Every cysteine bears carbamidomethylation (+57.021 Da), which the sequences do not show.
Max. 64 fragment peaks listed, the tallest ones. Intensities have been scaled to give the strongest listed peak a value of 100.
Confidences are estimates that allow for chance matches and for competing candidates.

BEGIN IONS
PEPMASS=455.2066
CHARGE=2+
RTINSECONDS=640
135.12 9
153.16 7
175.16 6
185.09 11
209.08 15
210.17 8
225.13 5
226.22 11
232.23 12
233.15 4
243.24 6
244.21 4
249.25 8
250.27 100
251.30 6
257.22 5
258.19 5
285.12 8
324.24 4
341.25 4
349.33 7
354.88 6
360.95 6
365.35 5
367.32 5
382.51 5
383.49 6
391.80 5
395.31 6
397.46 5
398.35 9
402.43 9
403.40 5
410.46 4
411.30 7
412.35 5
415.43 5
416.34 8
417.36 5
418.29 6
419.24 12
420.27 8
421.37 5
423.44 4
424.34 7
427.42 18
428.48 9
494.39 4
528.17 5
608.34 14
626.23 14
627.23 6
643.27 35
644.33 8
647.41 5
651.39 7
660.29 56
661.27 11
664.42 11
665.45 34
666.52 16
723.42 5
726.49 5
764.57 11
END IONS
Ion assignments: {"153.16": "y(1)+", "250.27": "y(2)+", "365.35": "y(3)+", "494.39": "y(4)+", "608.34": "y(5)+", "723.42": "y(6)+", "416.34": "b(3)+", "660.29": "b(5)+", "135.12": "y(1)-H2O+", "232.23": "y(2)-H2O+", "398.35": "b(3)-H2O+", "528.17": "b(4)-NH3+", "643.27": "b(5)-NH3+", "644.33": "b(5)-NH3+ M+1", "661.27": "b(5)+ M+1"}
Proposed peptide: WDNEDPK(+6) (99%)
Matched intensity: 43% | Bonds covered: 6 of 6 | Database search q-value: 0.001 | Protein match: Uncharacterized protein YGR237C (YGR237C, P50089) | Stretches of unproven order: none

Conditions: The material is from Saccharomyces cerevisiae. Conditions of this sample: material: cells; medium: synthetic complete medium (SILAC light/heavy); time: early logarithmic phase. Protease: trypsin. Acquisition: CID on LTQ Orbitrap Velos. Low-resolution MS/MS; allow 0.5 m/z on fragment masses.